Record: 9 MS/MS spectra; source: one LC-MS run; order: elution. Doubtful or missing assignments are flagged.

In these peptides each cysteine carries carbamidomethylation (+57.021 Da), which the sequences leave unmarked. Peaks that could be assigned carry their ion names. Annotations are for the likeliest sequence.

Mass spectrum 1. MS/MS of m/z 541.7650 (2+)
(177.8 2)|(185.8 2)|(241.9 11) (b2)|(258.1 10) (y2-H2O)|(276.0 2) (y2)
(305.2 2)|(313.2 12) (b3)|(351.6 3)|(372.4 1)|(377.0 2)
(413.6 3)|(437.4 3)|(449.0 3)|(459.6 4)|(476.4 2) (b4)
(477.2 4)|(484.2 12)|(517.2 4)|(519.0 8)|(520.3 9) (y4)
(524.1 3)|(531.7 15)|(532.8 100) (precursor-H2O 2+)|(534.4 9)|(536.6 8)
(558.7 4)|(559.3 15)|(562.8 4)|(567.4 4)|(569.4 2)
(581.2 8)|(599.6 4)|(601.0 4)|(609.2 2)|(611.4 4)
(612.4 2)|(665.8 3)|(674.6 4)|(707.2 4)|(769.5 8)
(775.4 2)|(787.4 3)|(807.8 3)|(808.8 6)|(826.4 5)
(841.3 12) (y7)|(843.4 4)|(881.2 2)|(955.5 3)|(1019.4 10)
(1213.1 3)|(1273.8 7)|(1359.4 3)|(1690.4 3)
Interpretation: LQAYSEDEK
Assignment confidence: 0.50
Other candidates: none of these, probability 0.50

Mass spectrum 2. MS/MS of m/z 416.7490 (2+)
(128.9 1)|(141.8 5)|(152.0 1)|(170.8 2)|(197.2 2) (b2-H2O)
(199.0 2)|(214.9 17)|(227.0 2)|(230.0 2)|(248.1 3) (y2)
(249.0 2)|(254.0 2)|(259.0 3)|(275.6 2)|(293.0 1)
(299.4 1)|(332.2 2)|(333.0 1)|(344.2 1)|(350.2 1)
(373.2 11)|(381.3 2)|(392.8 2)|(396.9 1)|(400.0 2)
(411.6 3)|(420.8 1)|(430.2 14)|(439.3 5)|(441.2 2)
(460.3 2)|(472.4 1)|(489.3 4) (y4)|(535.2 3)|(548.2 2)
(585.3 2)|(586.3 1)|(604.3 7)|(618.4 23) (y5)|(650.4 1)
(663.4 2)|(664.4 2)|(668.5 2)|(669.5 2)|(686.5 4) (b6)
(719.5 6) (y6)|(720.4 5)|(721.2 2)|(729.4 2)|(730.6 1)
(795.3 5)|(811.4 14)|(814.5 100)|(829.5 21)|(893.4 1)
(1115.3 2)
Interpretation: ITEQLTK
Assignment confidence: 0.95
Share of listed intensity explained: 14%
Backbone bonds with an ion: 5 of 6
Stretches of unproven order: Q4-L5

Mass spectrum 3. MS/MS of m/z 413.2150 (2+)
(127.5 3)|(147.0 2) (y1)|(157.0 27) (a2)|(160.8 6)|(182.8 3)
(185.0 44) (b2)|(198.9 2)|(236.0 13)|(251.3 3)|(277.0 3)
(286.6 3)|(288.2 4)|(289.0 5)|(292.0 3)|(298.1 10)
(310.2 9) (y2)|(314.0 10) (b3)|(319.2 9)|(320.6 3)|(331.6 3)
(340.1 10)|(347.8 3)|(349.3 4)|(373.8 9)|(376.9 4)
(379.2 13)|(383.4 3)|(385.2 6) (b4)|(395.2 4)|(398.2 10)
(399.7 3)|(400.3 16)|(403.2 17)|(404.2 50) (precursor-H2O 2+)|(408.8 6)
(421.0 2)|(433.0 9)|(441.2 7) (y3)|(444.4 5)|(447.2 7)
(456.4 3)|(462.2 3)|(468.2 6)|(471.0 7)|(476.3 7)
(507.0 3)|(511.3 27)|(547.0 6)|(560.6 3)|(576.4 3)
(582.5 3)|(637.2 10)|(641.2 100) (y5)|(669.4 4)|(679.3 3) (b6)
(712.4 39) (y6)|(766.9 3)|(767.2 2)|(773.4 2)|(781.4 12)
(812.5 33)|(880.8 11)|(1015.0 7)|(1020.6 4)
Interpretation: LAEAMYK
Assignment confidence: 0.80
Other candidates: none of these, probability 0.20

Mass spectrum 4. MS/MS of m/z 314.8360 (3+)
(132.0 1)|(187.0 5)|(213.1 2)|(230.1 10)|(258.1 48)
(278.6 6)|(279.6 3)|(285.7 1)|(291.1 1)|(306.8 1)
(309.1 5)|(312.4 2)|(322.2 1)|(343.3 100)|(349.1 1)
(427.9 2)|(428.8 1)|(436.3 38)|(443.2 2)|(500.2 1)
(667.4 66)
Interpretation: not identified

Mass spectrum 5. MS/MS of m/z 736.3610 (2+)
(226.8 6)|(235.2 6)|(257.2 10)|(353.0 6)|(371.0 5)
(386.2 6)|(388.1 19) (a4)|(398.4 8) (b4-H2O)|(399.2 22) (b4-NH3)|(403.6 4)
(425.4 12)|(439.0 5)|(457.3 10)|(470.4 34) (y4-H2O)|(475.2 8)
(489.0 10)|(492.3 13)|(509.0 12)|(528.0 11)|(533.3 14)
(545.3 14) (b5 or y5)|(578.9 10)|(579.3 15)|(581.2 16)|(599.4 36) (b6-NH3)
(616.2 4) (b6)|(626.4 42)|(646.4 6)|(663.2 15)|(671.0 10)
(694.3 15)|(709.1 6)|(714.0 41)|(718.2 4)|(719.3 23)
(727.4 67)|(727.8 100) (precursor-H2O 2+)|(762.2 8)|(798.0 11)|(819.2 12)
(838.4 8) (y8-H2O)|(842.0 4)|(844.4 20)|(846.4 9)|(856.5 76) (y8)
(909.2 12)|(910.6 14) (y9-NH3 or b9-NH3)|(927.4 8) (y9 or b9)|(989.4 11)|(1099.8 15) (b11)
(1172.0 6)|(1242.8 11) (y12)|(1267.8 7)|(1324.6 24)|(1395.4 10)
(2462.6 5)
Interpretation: QTADEAPTLGDPEK
Assignment confidence: 0.90
Share of listed intensity explained: 40%
Backbone bonds with an ion: 3 of 13
Stretches of unproven order: Q1-T2, A3-A6, P7-D11, P12-K14

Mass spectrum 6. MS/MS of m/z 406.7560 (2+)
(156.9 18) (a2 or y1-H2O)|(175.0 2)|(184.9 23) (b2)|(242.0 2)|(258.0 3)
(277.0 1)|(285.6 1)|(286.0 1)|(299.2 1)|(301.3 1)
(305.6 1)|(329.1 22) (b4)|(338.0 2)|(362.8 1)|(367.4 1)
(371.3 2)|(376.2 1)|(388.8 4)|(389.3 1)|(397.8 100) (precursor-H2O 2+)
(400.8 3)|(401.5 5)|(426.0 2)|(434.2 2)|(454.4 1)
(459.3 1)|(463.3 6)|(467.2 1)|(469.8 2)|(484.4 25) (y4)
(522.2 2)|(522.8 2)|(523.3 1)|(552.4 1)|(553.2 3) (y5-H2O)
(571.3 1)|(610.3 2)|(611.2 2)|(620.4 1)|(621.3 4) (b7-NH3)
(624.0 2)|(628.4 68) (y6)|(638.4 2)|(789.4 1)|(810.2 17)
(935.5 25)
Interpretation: ALGSPLVR
Assignment confidence: 0.90
Share of listed intensity explained: 71%
Backbone bonds with an ion: 2 of 7
Stretches of unproven order: A1-L2, G3-S4, P5-R8

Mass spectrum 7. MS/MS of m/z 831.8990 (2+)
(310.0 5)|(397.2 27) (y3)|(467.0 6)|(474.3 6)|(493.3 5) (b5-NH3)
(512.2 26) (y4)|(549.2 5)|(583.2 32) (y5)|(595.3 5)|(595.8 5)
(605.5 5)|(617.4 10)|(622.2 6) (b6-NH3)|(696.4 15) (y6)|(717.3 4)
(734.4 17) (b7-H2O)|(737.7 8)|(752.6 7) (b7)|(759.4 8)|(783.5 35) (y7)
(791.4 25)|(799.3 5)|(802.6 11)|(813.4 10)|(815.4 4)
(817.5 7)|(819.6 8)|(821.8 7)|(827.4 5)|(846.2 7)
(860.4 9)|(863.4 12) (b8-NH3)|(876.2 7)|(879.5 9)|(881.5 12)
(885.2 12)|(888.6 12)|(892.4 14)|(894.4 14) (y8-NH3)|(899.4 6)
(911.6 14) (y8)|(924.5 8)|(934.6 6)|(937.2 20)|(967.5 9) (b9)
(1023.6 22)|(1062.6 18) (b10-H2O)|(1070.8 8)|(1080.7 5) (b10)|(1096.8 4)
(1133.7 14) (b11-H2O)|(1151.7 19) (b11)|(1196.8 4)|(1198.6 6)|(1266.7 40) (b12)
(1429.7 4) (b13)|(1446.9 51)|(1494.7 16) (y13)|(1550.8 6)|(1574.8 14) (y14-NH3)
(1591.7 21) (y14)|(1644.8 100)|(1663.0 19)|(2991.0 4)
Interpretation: APNINELQSLADYSK
Assignment confidence: 0.99
Share of listed intensity explained: 43%
Backbone bonds with an ion: 9 of 14
Stretches of unproven order: N3-L7, S14-K15

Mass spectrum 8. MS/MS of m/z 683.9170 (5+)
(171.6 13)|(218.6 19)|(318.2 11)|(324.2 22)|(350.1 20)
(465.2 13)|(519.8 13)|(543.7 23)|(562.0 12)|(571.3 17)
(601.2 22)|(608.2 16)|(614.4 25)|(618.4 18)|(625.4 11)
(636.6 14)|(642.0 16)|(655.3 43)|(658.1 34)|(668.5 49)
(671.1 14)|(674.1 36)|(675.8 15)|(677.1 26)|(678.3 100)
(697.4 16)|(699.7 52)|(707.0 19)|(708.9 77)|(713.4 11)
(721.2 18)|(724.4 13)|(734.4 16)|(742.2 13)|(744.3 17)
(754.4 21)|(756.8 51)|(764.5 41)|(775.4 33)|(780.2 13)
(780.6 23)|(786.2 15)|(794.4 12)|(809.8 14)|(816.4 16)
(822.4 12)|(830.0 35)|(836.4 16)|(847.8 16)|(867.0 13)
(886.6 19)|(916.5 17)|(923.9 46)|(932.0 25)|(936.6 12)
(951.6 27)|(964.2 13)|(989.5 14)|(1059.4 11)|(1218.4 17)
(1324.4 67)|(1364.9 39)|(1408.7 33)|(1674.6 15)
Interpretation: none found

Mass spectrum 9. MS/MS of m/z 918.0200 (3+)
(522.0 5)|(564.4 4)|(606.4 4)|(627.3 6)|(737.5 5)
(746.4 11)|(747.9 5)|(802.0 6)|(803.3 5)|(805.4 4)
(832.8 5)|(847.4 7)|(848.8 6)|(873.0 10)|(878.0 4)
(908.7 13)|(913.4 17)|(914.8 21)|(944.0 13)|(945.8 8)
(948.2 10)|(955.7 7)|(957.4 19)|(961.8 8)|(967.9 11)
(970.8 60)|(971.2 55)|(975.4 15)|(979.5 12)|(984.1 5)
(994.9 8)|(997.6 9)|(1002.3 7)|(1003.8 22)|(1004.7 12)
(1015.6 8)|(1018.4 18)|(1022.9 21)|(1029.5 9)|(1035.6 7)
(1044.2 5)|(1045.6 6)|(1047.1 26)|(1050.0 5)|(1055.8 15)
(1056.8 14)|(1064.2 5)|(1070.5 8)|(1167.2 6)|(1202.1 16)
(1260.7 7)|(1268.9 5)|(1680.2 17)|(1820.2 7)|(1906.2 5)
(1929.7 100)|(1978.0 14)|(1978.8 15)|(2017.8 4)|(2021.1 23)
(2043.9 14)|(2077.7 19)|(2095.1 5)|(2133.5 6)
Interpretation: no reliable match

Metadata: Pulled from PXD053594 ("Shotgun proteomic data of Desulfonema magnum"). Organism of origin: Desulfonema magnum str. Montpellier. Conditions of this sample: material: cells; medium: benzoate; extract: whole-cell lysate, in-solution tryptic digest (shotgun). enzyme=trypsin. MS instrument: Bruker Daltonics amaZon series. The fragment scans are low resolution (about ±0.5 m/z).